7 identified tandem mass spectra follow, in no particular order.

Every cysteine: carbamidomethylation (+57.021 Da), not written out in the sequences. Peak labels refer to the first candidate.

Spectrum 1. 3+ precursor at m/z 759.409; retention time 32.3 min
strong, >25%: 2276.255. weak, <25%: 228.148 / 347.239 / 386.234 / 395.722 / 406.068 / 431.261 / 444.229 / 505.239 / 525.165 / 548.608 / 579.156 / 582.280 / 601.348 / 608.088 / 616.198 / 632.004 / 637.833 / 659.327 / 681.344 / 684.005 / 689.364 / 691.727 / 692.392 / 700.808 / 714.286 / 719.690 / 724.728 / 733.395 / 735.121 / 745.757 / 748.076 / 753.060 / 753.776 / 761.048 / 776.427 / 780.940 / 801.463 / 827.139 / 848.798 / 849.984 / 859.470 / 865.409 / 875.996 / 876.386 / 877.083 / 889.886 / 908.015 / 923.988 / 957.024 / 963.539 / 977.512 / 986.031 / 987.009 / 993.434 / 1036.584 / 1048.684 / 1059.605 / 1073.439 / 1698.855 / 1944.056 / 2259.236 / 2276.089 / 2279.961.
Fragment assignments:
347.239  y3
859.470  y8
637.833  y12^2
908.015  y17^2
1944.056  y18
1036.584  y19^2
963.539  y18-H2O^2
444.229  b4-H2O
659.327  b6-H2O
2276.255  p
ID: GFKETNLVISKAEVNQGNTVK
Match confidence: good, 90%
Also possible: n/a
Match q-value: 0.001
Precursor neutral mass: 2275.205 Da

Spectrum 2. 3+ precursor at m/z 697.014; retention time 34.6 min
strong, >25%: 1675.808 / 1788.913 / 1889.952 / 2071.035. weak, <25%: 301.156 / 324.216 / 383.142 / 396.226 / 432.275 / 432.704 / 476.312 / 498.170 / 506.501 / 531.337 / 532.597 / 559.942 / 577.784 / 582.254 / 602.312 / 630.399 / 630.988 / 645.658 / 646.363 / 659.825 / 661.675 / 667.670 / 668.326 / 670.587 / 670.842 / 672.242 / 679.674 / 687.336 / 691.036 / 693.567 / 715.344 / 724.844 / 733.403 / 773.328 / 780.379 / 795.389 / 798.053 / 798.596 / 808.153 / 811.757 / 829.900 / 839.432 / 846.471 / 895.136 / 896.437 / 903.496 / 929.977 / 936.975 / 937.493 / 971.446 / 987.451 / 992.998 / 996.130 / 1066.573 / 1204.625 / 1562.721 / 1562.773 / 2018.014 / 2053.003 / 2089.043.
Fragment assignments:
531.337  y4
646.363  y5
733.403  y6
846.471  y7
903.496  y8
1066.573  y9
602.312  y10^2
659.825  y11^2
1562.721  y13
1675.808  y14
1788.913  y15
1889.952  y16
2018.014  y17
301.156  b3
715.344  y12-H2O^2
829.900  y14-NH3^2
936.975  y16-NH3^2
396.226  b4-H2O
2089.043  p
ID: AQTILDEDHYGLSDVKER
Match confidence: firm, 99%
Also possible: n/a
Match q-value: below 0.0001
Precursor neutral mass: 2088.020 Da

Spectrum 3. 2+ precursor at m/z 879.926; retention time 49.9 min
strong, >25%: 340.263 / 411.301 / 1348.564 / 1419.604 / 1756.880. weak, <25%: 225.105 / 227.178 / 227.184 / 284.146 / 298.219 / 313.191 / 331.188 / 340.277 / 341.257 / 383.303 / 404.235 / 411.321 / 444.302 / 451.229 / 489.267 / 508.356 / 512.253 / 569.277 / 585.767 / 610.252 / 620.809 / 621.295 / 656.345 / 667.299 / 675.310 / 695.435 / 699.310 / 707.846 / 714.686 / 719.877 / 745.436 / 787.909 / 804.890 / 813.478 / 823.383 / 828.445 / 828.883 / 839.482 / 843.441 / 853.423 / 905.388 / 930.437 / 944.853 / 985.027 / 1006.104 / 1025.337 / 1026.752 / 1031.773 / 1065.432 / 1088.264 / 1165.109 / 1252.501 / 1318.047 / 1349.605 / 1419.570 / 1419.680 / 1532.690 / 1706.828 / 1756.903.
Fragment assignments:
905.388  y7
1065.432  y8
1348.564  y10
1419.604  y11
1532.690  y12
823.383  y13^2
227.178  b2
340.263  b3
411.301  b4
508.356  b5
383.303  a4
ID: LILAPWCDEEEVER
Match confidence: firm, 99%
Also possible: n/a
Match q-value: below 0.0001
Precursor neutral mass: 1757.837 Da

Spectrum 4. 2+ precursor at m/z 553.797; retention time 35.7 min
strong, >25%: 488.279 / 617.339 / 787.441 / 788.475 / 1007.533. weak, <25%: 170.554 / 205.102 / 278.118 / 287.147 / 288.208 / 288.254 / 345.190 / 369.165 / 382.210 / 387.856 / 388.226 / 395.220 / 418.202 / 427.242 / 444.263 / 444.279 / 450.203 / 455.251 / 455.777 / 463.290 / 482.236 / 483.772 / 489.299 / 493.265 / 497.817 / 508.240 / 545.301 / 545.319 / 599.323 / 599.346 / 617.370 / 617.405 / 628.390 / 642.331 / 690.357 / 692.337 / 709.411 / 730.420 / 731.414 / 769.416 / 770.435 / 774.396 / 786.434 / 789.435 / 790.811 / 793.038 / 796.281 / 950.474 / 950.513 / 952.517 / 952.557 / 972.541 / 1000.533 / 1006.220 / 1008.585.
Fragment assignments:
288.208  y2
617.339  y5
730.420  y6
787.441  y7
950.513  y8
1007.533  y9
690.357  b7
599.323  y5-H2O
278.118  internal GYG
ID: VGYGLEAELR
Match confidence: firm, 99%
Also possible: n/a
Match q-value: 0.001
Precursor neutral mass: 1105.579 Da

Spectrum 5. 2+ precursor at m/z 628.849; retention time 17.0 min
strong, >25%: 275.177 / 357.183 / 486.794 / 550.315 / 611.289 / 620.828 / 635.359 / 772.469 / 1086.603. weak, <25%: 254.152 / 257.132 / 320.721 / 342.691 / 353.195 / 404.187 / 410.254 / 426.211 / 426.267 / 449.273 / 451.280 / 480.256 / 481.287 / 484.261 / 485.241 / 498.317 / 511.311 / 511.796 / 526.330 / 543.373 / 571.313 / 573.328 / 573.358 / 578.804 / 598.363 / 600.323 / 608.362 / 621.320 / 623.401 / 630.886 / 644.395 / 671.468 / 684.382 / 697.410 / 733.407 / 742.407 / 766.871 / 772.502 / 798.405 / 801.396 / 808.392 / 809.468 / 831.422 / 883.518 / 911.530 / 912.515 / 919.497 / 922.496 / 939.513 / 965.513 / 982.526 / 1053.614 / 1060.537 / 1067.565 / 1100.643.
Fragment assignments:
275.177  y3
573.328  y6
772.469  y8
1086.603  y11
357.183  b4
485.241  b5
684.382  b7
342.691  b7^2
798.405  b8
982.526  b10
883.518  y9-NH3
965.513  b10-NH3
ID: GIDAQKANIAAGK
Match confidence: good, 95%
Also possible: n/a
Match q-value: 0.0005
Precursor neutral mass: 1255.683 Da

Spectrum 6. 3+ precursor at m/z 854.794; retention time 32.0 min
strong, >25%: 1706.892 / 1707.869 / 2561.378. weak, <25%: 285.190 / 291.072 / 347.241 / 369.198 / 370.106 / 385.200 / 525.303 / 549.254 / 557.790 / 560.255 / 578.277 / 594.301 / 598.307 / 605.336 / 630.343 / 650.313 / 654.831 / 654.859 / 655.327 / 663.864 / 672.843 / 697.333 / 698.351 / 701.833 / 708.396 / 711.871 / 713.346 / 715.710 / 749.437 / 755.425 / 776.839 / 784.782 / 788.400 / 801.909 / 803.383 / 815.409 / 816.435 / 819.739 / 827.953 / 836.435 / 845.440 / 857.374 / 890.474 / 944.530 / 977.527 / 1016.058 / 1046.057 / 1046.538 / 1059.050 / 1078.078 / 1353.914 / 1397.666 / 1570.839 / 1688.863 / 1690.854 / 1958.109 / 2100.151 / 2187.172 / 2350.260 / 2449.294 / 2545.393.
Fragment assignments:
2100.151  y20
2187.172  y21
2350.260  y22
2449.294  y23
605.336  b6
1059.050  b20^2
655.327  b13-H2O^2
ID: LVYSAAANASHNKGFKETNLVISK
Match confidence: good, 90%
Also possible: n/a
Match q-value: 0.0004
Precursor neutral mass: 2561.360 Da

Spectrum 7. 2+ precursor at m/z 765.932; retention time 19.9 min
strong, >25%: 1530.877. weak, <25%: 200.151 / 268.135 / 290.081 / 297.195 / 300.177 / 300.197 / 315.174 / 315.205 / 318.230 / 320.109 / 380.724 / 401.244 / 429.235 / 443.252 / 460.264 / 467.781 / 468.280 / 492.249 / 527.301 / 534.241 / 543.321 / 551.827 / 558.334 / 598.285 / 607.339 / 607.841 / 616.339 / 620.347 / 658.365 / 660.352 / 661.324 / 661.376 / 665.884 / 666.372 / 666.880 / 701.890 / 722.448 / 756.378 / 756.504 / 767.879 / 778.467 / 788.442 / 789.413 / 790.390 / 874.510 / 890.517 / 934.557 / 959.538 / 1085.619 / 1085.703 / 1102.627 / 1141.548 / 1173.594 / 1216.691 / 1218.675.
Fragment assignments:
315.205  y3
934.557  y8
467.781  y8^2
1102.627  y10
551.827  y10^2
616.339  y11^2
665.884  y12^2
300.197  b3
429.235  b4
959.538  b9
1216.691  b11
297.195  y3-H2O
788.442  y7-H2O
789.413  y7-NH3
1085.619  y10-NH3
607.339  y11-H2O^2
607.841  y11-NH3^2
401.244  a4
1530.877  p
460.264  internal PAKY
492.249  internal KYAE
468.280  y8^2 13C
ID: SIVEPAKYAEKPAK
Match confidence: good, 90%
Also possible: n/a
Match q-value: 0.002
Precursor neutral mass: 1529.849 Da

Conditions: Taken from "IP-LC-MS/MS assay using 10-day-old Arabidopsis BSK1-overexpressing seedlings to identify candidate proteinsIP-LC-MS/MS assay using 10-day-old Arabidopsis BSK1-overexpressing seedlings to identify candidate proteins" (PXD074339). Sampled organism(s): Arabidopsis thaliana. The study seeks proteins that interact with the kinase BSK1 in Arabidopsis. Sample conditions: material: seedlings; time: 10 days; extract: anti-GFP immunoprecipitation. The enzyme used for digestion was trypsin. Measured on timsTOF Pro (CID).